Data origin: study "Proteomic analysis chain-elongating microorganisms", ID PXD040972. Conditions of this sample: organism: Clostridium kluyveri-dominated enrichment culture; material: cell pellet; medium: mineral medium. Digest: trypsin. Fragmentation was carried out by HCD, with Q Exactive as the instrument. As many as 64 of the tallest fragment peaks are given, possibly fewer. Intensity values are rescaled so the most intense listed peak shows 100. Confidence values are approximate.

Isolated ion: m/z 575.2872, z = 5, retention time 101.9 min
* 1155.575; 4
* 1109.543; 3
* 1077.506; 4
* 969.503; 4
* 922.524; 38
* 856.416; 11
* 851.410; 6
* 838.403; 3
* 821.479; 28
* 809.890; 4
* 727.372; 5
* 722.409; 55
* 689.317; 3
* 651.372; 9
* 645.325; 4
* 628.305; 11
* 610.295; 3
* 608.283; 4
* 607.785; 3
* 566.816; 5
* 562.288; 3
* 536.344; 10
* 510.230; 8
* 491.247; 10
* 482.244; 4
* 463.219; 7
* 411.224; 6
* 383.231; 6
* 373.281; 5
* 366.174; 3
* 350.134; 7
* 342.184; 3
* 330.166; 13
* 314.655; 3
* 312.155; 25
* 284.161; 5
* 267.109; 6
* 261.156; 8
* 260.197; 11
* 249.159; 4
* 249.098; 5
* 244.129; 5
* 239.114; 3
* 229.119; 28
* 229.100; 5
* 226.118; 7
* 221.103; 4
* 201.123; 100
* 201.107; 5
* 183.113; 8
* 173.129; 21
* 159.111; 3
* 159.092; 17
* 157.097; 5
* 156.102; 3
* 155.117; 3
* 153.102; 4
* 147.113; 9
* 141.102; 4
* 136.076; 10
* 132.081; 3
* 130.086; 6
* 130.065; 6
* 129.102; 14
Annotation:
147.113	y1 +K
261.156	y2 +N
491.247	y4 +TE
628.305	y5 +H
314.655	y5++
727.372	y6 +V
856.416	y7 +E
969.503	y8 +I
1155.575	y9 +W
157.097	b2 +VG
244.129	b3 +S
130.086	y1-NH3
610.295	y5-H2O
838.403	y7-H2O
226.118	b3-H2O
129.102	a2
342.184	PML internal
136.076	Y immonium
159.092	W immonium
Call: VGSVEHPMLPEHYIQWIEVHTENK
Confidence in the match: strong, 90%
Neutral mass: 2871.400 Da | Order taken from the database: V1-G2, V4-Q15, T21-E22